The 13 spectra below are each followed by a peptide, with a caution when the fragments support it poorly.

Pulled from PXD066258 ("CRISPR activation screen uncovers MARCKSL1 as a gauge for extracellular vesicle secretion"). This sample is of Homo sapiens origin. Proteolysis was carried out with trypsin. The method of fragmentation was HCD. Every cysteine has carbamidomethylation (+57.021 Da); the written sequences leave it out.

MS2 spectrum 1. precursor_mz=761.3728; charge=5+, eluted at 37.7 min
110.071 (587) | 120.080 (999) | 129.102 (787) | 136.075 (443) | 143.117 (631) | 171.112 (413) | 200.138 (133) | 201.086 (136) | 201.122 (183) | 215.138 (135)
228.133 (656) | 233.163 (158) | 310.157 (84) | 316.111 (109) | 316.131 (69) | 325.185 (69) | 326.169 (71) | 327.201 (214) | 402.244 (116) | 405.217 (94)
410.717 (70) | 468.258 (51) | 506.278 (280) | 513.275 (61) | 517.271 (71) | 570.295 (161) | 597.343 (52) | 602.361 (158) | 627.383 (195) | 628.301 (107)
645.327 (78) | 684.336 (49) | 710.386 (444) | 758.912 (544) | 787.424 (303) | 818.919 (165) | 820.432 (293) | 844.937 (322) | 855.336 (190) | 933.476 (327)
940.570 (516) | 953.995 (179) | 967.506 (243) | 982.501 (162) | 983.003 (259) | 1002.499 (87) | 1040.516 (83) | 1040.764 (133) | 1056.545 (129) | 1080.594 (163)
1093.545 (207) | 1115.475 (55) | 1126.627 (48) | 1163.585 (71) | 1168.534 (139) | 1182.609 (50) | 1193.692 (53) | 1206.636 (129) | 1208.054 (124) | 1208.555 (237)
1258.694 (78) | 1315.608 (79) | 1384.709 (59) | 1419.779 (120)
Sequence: LNVWDLSKIGEEQSAEDAEDGPPELLFIHGGHTAK [0.90]
PTMs: none; Precursor error: -5.5 ppm; Intensity explained: 63%; Order not fixed by the main ion series: L1-N2, L6-G10, Q13-E16, D17-E19, P23-E24, I28-H29, G30-K35
Assigned peaks:
immonium H	110.071
immonium F	120.080
y1-H2O	129.102
int(IG-CO)	143.117
int(IG)	171.112
a2	200.138
int(AE)	201.086
y2-NH3	201.122
b2	228.133
int(GEE)	316.111
b3	327.201
y8++	410.717
y14+++	506.278
b4	513.275
y6	570.295
y11++	597.343
b5	628.301
b12-NH3++	684.336
y13++	710.386
y14++	758.912
y15++	787.424
y8	820.432
y16++	844.937
y9	967.506
y19++	1002.499
y10	1080.594
y21-H2O++	1093.545
b10	1126.627
y11	1193.692
b12	1384.709
y13	1419.779

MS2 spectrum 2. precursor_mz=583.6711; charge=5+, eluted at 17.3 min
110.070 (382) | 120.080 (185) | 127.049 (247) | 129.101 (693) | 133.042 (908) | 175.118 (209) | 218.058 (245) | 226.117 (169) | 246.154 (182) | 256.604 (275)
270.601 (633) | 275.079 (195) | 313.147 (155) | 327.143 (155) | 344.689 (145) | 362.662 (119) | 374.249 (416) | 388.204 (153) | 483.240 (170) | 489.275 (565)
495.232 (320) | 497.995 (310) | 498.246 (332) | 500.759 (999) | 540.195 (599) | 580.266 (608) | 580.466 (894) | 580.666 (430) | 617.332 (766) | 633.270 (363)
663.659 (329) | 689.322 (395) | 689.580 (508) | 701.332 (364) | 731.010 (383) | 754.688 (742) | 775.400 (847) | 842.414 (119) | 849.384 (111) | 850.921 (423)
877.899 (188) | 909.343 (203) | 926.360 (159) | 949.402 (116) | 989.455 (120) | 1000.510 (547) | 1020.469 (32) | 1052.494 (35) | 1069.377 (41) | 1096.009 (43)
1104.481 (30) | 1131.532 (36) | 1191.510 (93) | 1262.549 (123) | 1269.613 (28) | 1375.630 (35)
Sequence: CGGAGHIASDCKFQRPGDPQSAQDKAR [0.99]
PTMs: only the fixed ones; Precursor error: -5.7 ppm; Intensity explained: 71%; Order not fixed by the main ion series: C1-G2, A4-H6, C11-K12, F13-R15, P16-D18, P19-Q20
Assigned peaks:
immonium H	110.070
immonium F	120.080
a1	133.042
y1	175.118
b2	218.058
int(PQ)	226.117
y2	246.154
b6++	270.601
b3	275.079
int(PQS)	313.147
b7++	327.143
y6++	344.689
b8++	362.662
y3	374.249
y7++	388.204
y4	489.275
y9++	500.759
b6	540.195
p-NH3^5	580.266
p-NH3^5 isotope	580.466
p-NH3^5 2nd isotope	580.666
y5	617.332
y17+++	663.659
y19+++	731.010
y20+++	754.688
y7	775.400
y15-NH3++	842.414
y15++	850.921
b18-NH3++	949.402
y9	1000.510
y18++	1052.494
y19++	1096.009
y20++	1131.532
y12	1269.613

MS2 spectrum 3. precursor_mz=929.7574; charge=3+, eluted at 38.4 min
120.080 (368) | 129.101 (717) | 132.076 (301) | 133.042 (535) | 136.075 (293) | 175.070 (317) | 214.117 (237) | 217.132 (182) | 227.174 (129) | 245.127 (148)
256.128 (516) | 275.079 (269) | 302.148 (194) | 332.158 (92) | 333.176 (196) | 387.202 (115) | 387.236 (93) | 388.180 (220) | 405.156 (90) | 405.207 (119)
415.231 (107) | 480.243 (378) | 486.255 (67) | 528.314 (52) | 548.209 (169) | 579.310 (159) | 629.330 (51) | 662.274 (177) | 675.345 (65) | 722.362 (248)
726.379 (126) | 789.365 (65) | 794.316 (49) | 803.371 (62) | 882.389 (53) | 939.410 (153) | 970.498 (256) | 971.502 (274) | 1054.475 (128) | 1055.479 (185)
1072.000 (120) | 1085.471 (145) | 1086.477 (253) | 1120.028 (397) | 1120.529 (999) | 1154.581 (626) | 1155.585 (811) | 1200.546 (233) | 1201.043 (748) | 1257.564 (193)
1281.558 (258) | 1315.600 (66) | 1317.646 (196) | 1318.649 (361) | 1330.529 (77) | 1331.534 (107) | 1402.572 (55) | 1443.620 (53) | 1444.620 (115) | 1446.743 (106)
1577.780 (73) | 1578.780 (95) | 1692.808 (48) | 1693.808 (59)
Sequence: LLCPFERVPCLNSDFGCPFTMAR [0.90]
PTMs: only the fixed ones; Precursor error: -10.7 ppm; Intensity explained: 19%; Order not fixed by the main ion series: P4-L11, N12-D14, P18-R23
Assigned peaks:
immonium F	120.080
immonium C(cam)	133.042
b2	227.174
b3	387.202
y6	722.362
y7	882.389
y8	939.410
y9	1086.477
y20++	1201.043
y12	1402.572

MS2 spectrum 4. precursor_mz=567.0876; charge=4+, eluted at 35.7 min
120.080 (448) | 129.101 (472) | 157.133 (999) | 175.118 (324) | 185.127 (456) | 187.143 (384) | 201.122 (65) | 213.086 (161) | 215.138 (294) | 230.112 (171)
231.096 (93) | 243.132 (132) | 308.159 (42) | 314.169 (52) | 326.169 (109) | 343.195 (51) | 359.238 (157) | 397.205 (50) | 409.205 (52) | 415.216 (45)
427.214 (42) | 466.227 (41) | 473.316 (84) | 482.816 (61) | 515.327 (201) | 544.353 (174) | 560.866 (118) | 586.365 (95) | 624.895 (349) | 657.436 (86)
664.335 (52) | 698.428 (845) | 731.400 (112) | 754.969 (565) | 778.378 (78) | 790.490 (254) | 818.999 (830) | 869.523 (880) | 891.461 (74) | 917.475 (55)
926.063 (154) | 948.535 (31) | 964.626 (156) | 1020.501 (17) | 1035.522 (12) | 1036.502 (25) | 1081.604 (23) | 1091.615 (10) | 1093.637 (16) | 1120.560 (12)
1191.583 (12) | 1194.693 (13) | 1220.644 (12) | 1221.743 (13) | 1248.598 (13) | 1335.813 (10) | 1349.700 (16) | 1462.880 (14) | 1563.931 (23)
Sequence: ALETLTGALFQRPPLIAAVKR [0.99]
PTMs: none; Precursor error: -6.9 ppm; Intensity explained: 81%; Order not fixed by the main ion series: A1-L2, P13-L15, A18-K20
Assigned peaks:
immonium F	120.080
a2	157.133
y1	175.118
b2	185.127
int(TL-CO)	187.143
int(ET-H2O)	213.086
int(TL)	215.138
int(TGA)	230.112
int(ET)	231.096
int(LE)	243.132
b3	314.169
int(LTGA)	343.195
b4-H2O	397.205
b4	415.216
y4	473.316
y9++	482.816
y5	544.353
y10++	560.866
y11++	624.895
y6	657.436
y12++	698.428
y13++	754.969
y14++	790.490
y15++	818.999
y16++	869.523
y17++	926.063
y9	964.626

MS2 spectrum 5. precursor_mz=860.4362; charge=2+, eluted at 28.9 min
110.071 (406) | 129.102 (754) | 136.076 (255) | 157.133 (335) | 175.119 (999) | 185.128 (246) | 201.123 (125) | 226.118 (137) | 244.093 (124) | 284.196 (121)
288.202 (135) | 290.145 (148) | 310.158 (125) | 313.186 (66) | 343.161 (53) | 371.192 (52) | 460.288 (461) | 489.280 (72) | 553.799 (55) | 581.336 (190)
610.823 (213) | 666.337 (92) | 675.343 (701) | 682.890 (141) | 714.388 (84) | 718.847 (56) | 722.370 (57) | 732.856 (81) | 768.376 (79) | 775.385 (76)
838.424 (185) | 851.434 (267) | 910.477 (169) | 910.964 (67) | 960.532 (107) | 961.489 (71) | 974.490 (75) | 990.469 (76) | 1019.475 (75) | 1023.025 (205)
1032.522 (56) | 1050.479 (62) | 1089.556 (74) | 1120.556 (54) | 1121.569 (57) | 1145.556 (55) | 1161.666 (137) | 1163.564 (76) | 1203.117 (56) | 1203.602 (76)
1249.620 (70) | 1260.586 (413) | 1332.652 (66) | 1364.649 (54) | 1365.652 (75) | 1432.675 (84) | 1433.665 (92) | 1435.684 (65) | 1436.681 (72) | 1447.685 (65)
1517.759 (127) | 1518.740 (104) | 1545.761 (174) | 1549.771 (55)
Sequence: ALADENEFVRDTALR [0.99]
PTMs: none; Precursor error: -0.5 ppm; Intensity explained: 52%; Order not fixed by the main ion series: A1-L2, F8-R10, T12-A13
Assigned peaks:
a2	157.133
y1	175.119
b2	185.128
int(EN)	244.093
y2	288.202
b4	371.192
y4	460.288
y8++	489.280
y9++	553.799
y10++	610.823
y11-H2O++	666.337
y11++	675.343
y6-NH3	714.388
y12++	732.856
y13++	768.376
p-H2O++	851.434
y8-NH3	960.532
b10	1145.556
y10-NH3	1203.602
b11	1260.586
y11-NH3	1332.652
b13	1432.675
y12-NH3	1447.685
a14	1517.759
b14	1545.761

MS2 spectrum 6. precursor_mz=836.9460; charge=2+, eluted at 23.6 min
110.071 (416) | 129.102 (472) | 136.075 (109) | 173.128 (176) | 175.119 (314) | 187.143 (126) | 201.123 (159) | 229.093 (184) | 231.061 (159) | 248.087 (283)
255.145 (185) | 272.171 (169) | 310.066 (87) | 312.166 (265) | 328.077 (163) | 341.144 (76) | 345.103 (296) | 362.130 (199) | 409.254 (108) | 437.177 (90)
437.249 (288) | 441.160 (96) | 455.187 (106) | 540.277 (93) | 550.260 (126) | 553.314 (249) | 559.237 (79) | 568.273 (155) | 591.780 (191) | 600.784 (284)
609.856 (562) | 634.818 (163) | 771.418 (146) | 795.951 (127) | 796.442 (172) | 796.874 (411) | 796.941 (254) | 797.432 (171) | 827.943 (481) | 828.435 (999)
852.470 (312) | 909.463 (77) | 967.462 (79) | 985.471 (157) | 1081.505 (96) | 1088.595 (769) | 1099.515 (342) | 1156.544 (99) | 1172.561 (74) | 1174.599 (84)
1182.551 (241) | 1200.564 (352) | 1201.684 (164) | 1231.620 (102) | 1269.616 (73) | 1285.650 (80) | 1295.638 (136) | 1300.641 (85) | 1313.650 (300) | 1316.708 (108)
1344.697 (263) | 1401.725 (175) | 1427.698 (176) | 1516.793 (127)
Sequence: GGPGGELPRGPQAGLGPR [0.90]
PTMs: none; Precursor error: -1.8 ppm; Intensity explained: 44%; Order not fixed by the main ion series: G1-E6, P8-R9, G10-A13
Assigned peaks:
y1	175.119
y2-NH3	255.145
y2	272.171
y3-NH3	312.166
int(PGGE)	341.144
b6-H2O	437.177
b6	455.187
a7	540.277
b7-H2O	550.260
y11++	553.314
b7	568.273
y12++	609.856
y16-NH3++	771.418
p-H2O++	827.943
p-NH3++	828.435
y9	852.470
y11-NH3	1088.595
b13	1174.599
y12-NH3	1201.684
b14	1231.620
a15	1316.708
b15	1344.697
b16	1401.725

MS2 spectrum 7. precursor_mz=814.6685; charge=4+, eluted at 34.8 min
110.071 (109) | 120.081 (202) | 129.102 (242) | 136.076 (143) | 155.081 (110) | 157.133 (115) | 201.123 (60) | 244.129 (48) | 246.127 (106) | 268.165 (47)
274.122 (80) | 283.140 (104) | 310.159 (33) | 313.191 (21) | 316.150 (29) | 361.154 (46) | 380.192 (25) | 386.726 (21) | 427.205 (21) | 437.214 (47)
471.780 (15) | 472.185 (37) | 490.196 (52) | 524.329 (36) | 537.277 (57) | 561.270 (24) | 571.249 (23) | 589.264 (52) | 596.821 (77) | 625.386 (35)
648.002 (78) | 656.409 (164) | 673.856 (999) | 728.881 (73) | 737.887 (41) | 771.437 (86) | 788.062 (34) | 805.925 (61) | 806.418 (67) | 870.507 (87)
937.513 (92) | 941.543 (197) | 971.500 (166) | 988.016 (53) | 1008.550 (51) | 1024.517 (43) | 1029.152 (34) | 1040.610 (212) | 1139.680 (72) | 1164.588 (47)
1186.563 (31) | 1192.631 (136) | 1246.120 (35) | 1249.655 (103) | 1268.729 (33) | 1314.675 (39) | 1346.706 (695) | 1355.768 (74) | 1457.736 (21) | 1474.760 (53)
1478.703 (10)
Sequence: AISKDHLYGTLDPNTREWTDGLFTHVLR [0.90]
PTMs: none; Precursor error: -0.7 ppm; Intensity explained: 20%; Order not fixed by the main ion series: A1-I2, S3-L7, G9-D12, P13-D20, G21-L22, H25-R28
Assigned peaks:
immonium H	110.071
immonium F	120.081
immonium Y	136.076
a2	157.133
y5++	313.191
y6++	386.726
y8++	471.780
y4	524.329
y5	625.386
y16+++	648.002
y13-H2O++	806.418
y16++	971.500
y26+++	1024.517
y20++	1164.588
y21++	1246.120
b12	1314.675

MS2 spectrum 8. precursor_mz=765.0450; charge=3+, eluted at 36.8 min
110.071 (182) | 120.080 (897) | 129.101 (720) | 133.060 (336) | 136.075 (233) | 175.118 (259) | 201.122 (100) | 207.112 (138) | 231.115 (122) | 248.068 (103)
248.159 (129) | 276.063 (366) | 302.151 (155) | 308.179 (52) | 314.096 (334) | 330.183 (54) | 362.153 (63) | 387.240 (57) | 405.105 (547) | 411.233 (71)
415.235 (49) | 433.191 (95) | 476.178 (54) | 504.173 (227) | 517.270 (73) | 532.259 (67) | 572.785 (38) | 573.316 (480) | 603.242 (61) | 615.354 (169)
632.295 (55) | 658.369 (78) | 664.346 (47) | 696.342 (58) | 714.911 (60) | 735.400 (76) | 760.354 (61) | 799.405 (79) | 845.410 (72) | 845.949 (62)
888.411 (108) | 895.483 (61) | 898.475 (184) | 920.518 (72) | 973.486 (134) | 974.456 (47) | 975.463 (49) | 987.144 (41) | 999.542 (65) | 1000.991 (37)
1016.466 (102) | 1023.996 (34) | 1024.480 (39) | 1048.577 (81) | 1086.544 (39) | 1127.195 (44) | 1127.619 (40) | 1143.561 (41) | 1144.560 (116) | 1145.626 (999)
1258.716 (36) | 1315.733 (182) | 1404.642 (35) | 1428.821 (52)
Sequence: DCEVVMMIGLPGAGKTTWVTK [0.99]
PTMs: only the fixed ones; Precursor error: -8.0 ppm; Intensity explained: 52%; Order not fixed by the main ion series: D1-C2, G12-A13, G14-K15, T16-V19, T20-K21
Assigned peaks:
y1-H2O	129.101
a2	248.068
y2	248.159
b2	276.063
int(MIG)	302.151
int(VVM)	330.183
int(VMM)	362.153
b3	405.105
int(PGAGK)	411.233
int(MIGL)	415.235
int(MMIG)	433.191
a4	476.178
b4	504.173
y11++	573.316
b5	603.242
y13++	658.369
y14++	714.911
y6	735.400
y16++	845.949
y17++	895.483
y8	920.518
y10	1048.577
y11-H2O	1127.619
y11	1145.626
y12	1258.716
y13	1315.733
y14	1428.821

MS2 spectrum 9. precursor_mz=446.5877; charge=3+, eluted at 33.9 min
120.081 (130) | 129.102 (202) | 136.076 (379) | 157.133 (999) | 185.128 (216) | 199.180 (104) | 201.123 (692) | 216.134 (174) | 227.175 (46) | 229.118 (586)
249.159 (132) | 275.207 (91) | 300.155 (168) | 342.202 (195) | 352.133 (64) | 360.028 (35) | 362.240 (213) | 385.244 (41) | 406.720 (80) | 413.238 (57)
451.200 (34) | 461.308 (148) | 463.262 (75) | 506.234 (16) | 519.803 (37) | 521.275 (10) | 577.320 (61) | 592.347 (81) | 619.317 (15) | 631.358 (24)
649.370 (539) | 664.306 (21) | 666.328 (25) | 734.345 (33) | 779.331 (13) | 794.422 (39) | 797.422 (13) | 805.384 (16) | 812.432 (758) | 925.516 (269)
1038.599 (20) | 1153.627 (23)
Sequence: ALDLLYGMVSKK [0.99]
PTMs: none; Precursor error: -0.9 ppm; Intensity explained: 93%; Order not fixed by the main ion series: A1-L2
Assigned peaks:
y1-H2O	129.102
immonium Y	136.076
a2	157.133
b2	185.128
int(LL-CO)	199.180
int(LD-CO)	201.123
int(SK)	216.134
int(LL)	227.175
int(LD)	229.118
y2	275.207
b3	300.155
int(LDL)	342.202
int(YGM)	352.133
y3	362.240
a4	385.244
y7++	406.720
b4	413.238
int(YGMV)	451.200
y4	461.308
y8++	463.262
y9++	519.803
y10++	577.320
y5	592.347
y6-H2O	631.358
y6	649.370
y7-H2O	794.422
y7	812.432
y8	925.516
y9	1038.599
y10	1153.627

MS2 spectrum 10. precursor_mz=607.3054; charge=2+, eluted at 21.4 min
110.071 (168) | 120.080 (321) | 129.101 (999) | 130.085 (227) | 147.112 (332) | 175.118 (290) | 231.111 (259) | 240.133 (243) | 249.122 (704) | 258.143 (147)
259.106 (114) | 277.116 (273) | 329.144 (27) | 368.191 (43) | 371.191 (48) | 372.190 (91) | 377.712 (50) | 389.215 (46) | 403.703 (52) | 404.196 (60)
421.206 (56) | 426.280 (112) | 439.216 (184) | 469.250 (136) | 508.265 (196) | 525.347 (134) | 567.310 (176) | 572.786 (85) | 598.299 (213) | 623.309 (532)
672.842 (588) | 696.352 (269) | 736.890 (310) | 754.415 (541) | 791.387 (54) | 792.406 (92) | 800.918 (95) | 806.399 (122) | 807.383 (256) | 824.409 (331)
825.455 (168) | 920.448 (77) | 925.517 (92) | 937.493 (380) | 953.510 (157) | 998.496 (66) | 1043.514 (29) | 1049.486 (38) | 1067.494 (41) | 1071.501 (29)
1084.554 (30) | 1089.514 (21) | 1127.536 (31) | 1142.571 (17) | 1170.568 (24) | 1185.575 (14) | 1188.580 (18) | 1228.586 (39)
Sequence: EFLQEKYEK [0.99]
PTMs: none; Precursor error: -5.3 ppm; Intensity explained: 56%; Order not fixed by the main ion series: Y7-E8
Assigned peaks:
immonium F	120.080
y1-H2O	129.101
y1-NH3	130.085
y1	147.112
a2	249.122
y2-H2O	258.143
b2-H2O	259.106
b2	277.116
int(LQE)	371.191
b3-H2O	372.190
int(FLQ)	389.215
y6-H2O++	403.703
y6-NH3++	404.196
y3-H2O	421.206
y3	439.216
y7++	469.250
y4	567.310
p-H2O++	598.299
y5	696.352
y6-H2O	806.399
y6-NH3	807.383
y6	824.409
b7-H2O	920.448
y7	937.493
b8-H2O	1049.486
b8	1067.494
y8	1084.554

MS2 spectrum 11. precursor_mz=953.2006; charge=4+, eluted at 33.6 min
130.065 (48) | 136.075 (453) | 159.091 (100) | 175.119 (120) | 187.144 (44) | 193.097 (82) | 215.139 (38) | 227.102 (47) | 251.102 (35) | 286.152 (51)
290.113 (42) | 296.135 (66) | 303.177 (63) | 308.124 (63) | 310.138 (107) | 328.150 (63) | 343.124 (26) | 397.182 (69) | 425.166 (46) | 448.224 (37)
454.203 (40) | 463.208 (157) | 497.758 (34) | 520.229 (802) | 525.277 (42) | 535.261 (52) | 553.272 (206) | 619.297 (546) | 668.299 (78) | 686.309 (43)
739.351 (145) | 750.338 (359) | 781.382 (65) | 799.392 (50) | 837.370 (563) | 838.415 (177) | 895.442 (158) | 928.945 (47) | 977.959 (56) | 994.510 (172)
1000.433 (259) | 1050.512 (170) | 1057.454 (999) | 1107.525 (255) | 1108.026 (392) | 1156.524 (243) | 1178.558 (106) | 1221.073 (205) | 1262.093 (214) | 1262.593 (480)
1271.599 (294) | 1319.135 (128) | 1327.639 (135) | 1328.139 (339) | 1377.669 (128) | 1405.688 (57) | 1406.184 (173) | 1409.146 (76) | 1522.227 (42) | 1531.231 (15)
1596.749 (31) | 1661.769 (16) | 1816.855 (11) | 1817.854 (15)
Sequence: GTHTGVWVGVSGSETSEALSRDPETLVGYSMVGCQR [0.99]
PTMs: only the fixed ones; Precursor error: -1.4 ppm; Intensity explained: 85%; Order not fixed by the main ion series: G1-H3, S11-L19, S20-D22, P23-L26
Assigned peaks:
immonium Y	136.075
immonium W	159.091
y1	175.119
int(TL-CO)	187.144
int(TL)	215.139
int(PE)	227.102
int(YS)	251.102
y2-NH3	286.152
int(GYS-H2O)	290.113
b3	296.135
y2	303.177
int(GYS)	308.124
int(PET-H2O)	310.138
int(PET)	328.150
b4	397.182
b9++	448.224
b5	454.203
y3	463.208
b10++	497.758
y4	520.229
a6	525.277
b6-H2O	535.261
b6	553.272
y5	619.297
b7	739.351
y6	750.338
y7	837.370
b8	838.415
b9	895.442
y17++	977.959
b10	994.510
y8	1000.433
y9	1057.454
b22++	1107.525
b22++ isotope	1108.026
y10	1156.524
b25-H2O++	1262.093
b25-NH3++	1262.593
b26-NH3++	1319.135
b26++	1327.639
b26++ isotope	1328.139
b28++	1405.688
b28++ isotope	1406.184
b30-NH3++	1522.227
y14	1596.749
y34-NH3++	1817.854

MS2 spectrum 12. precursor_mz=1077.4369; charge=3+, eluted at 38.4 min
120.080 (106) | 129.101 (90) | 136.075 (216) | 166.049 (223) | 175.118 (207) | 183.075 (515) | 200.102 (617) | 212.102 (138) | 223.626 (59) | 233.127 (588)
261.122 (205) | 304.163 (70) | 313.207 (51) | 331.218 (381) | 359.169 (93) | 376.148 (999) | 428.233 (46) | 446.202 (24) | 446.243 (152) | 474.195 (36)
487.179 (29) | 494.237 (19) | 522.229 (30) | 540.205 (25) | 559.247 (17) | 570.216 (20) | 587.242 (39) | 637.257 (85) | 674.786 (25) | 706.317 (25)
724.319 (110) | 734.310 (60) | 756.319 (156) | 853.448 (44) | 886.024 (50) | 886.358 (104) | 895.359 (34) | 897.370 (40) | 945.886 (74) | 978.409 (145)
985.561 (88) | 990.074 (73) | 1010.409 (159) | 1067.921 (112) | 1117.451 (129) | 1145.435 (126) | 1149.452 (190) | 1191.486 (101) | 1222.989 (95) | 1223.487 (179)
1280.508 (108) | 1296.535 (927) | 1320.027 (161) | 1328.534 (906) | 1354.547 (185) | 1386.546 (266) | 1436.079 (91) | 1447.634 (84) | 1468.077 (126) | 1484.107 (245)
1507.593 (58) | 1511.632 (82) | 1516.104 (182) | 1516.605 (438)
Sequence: AQPYDPNFYDETYDYGGFTMM[Oxidation]FDDRR [0.50] or AQPYDPNFYDETYDYGGFTM[Oxidation]MFDDRR [0.50]
Same sequence; the site is what is uncertain.
Assigned peaks for the first candidate:
immonium F	120.080
immonium Y	136.075
y1	175.118
b2-NH3	183.075
b2	200.102
int(PN)	212.102
y3++	223.626
int(PY-CO)	233.127
int(PY)	261.122
y2-H2O	313.207
y2	331.218
int(PNF)	359.169
int(PYD)	376.148
y3-H2O	428.233
y3	446.243
int(DPNF)	474.195
int(PNFY)	522.229
int(NFYD)	540.205
int(PYDPN)	587.242
int(PNFYD)	637.257
y11++	674.786
y12-CH4SO++	724.319
int(PYDPNF)	734.310
y12++	756.319
y14-H2O++	886.358
y14++	895.359
y15++	945.886
y16-CH4SO++	978.409
y16++	1010.409
y17++	1067.921
y18-CH4SO++	1117.451
y18++	1149.452
y19++	1222.989
y19++ isotope	1223.487
y21-CH4SO++	1296.535
y21-NH3++	1320.027
y21++	1328.534
y12-CH4SO	1447.634
y24-CH4SO++	1484.107
y24-NH3++	1507.593
y12	1511.632
y24++	1516.104
y24++ isotope	1516.605

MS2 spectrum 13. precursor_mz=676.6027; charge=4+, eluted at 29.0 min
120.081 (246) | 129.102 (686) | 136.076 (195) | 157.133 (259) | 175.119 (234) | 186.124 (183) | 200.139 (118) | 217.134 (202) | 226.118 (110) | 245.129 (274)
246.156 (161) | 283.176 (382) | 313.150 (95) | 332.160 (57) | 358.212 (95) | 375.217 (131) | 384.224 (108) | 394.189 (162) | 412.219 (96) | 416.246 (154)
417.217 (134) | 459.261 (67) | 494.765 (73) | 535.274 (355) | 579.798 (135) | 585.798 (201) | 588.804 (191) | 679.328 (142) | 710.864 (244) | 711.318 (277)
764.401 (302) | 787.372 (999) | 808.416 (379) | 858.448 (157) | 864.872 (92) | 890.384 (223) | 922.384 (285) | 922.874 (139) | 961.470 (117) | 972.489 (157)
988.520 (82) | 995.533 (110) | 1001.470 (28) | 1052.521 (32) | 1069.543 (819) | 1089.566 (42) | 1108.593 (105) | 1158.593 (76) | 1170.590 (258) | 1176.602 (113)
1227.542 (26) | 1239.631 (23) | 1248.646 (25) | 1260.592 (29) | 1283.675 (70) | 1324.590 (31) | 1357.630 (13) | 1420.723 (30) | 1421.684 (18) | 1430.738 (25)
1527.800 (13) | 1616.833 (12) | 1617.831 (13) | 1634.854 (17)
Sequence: RAFKENLETSPFITPGKPWEEAR [0.99]
PTMs: none; Precursor error: +0.0 ppm; Intensity explained: 63%; Order not fixed by the main ion series: R1-F3, K4-E8, G16-K17, P18-E21
Assigned peaks:
immonium F	120.081
y1	175.119
int(GK)	186.124
int(PF-CO)	217.134
int(PF)	245.129
y2	246.156
int(PGK)	283.176
int(SPF)	332.160
int(PFI)	358.212
b3	375.217
int(TPGK)	384.224
y6++	394.189
int(PFIT)	459.261
b8++	494.765
y9++	535.274
b10-H2O++	579.798
y10++	585.798
b10++	588.804
b12++	710.864
y13++	764.401
y6	787.372
y15++	858.448
y8	972.489
b8	988.520
y9-NH3	1052.521
y9	1069.543
b9	1089.566
b10-H2O	1158.593
y10	1170.590
b10	1176.602
y11	1283.675
b12	1420.723
y12	1430.738
y13	1527.800
b14-H2O	1616.833
b14-NH3	1617.831
b14	1634.854